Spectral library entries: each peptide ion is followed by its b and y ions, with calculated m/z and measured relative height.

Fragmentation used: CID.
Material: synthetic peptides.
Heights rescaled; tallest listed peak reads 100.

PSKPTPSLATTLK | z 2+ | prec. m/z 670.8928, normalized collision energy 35
313.187 13 b3
361.245 2 y3
462.292 2 y4
511.287 3 b5
514.803 2 y10^2
533.329 1 y5
541.298 2 b11^2
578.850 29 y11^2
597.840 1 b12^2
622.366 6 y12^2
830.498 13 y8
879.493 2 b9
931.546 3 y9
1028.599 100 y10
1081.589 2 b11
1156.694 1 y11
1194.673 3 b12

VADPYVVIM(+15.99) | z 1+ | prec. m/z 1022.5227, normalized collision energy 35
378.206 3 y3
477.274 7 y4
546.256 11 b5
645.324 79 b6
737.390 35 y6
744.393 100 b7
852.417 13 y7
857.477 95 b8

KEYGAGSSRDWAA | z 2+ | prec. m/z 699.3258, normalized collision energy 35
258.145 14 b2
303.648 2 b6^2
347.171 8 y3
421.208 13 b3
460.715 1 y9^2
468.730 2 b9^2
478.230 6 b4
526.244 29 b10^2
549.267 11 b5
570.757 4 y11^2
606.288 6 b6
618.299 5 y5
619.283 43 b11^2
635.278 4 y12^2
654.802 100 b12^2
693.320 2 b7
705.331 5 y6
780.352 2 b8
792.363 13 y7
849.385 54 y8
920.422 20 y9
936.453 6 b9
977.444 55 y10
1051.480 51 b10
1140.507 93 y11
1237.560 2 b11
1269.549 49 y12

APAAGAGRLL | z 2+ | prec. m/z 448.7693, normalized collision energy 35
169.097 19 b2
240.134 33 b3
245.186 2 y2
293.687 1 y6^2
311.171 37 b4
326.680 5 b8^2
329.206 1 y7^2
364.724 3 y8^2
368.193 11 b5
383.222 20 b9^2
401.287 2 y3
413.251 89 y9^2
439.230 29 b6
458.309 31 y4
529.346 19 y5
586.367 100 y6
652.353 4 b8
657.404 40 y7
728.441 42 y8
765.437 3 b9
825.494 1 y9